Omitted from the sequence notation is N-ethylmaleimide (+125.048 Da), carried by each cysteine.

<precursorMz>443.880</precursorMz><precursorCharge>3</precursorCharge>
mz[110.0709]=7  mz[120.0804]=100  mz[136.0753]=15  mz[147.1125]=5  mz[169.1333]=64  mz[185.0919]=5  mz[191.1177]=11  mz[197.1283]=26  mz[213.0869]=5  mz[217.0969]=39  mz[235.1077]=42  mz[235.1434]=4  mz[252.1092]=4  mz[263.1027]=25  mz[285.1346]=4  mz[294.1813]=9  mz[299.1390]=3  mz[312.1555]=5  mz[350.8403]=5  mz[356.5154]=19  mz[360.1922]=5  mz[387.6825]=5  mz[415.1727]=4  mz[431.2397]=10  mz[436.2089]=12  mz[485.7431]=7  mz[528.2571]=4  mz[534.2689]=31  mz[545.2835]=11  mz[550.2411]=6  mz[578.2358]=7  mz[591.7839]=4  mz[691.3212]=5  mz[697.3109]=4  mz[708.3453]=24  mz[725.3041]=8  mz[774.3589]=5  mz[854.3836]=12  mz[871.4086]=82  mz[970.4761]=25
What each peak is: 147.1125: y1 +K, 294.1813: y2 +F, 431.2397: y3 +H, 545.2835: y4 +N, 708.3453: y5 +Y, 871.4086: y6 +Y, 436.2089: y6^2+, 970.4761: y7 +V, 485.7431: y7^2+, 534.2689: y8^2+ +P, 356.5154: y8^3+, 591.7839: y9^2+ +D, 263.1027: b2 +FD, 528.2571: y4-NH3, 691.3212: y5-NH3, 854.3836: y6-NH3, 235.1077: a2, 169.1333: int PV-CO, 185.0919: int DP-CO, 197.1283: int PV, 213.0869: int DP, 252.1092: int NH, 285.1346: int HF, 312.1555: int DPV, 360.1922: int PVY, 415.1727: int YNH, 578.2358: int YYNH, 774.3589: int PVYYNH, 110.0709: immonium H, 120.0804: immonium F, 136.0753: immonium Y
ID: FDPVYYNHFK, probability 99%
Molecular formula: C66H84N14O16; Monoisotopic mass: 1328.6190 Da; Matched intensity: 87%; Cleavages seen: 9 of 9

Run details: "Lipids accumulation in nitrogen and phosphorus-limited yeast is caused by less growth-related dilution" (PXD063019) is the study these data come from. Species in the dataset: Yarrowia lipolytica and Rhodotorula toruloides. Sample details: strain: IFO0880; material: cells; method: label-free data-dependent acquisition, Orbitrap Fusion Lumos. Peptides were produced with trypsin as the protease. These are HCD spectra.